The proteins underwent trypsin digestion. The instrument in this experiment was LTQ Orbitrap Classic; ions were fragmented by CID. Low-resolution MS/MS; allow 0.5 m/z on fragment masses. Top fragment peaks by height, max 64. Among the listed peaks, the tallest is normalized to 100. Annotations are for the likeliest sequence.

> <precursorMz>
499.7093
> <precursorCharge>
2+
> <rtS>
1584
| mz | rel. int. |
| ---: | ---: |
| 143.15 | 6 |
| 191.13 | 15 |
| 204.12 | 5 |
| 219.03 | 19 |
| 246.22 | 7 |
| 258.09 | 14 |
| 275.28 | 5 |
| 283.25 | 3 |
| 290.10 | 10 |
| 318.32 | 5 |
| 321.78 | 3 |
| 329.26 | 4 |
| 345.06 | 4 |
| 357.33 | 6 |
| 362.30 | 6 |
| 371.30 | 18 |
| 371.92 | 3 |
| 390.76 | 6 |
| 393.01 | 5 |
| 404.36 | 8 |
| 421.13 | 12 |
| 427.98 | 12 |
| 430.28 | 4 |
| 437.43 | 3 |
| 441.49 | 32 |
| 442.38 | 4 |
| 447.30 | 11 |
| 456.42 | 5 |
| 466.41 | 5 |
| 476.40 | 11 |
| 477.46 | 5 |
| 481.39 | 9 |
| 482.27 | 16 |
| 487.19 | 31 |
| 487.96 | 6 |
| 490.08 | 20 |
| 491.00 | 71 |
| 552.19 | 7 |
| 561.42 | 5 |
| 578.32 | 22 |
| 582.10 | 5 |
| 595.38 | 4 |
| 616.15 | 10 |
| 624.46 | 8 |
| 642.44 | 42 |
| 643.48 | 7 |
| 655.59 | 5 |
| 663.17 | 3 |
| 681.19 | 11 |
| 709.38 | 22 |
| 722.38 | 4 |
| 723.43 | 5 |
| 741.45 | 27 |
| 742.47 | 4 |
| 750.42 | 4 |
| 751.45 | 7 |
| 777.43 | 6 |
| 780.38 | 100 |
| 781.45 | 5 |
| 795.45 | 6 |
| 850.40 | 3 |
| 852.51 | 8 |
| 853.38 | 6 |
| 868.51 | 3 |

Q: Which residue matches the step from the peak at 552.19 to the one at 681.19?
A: Subtraction gives 129.00, which matches the residue mass of glutamate (E) (129.04).

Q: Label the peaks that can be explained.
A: 191.13 [a(2)] | 219.03 [b(2)] | 290.10 [b(3)] | 318.32 [y(3)] | 421.13 [b(4)] | 430.28 [y(4)-NH3] | 447.30 [y(4)] | 491.00 [parent-H2O++] | 552.19 [b(5)] | 578.32 [y(5)] | 663.17 [b(6)-H2O] | 681.19 [b(6)] | 709.38 [y(6)] | 780.38 [y(7)] | 781.45 [y(7) iso1]

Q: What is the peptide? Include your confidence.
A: SMAMMEGNK
ID confidence: high, 98%
Next best: none found

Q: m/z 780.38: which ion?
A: The ion at m/z 780.38 is y(7), corresponding to the last 7 residues (AMMEGNK), charge 1+.

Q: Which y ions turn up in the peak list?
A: y3, y4, y5, y6 and y7.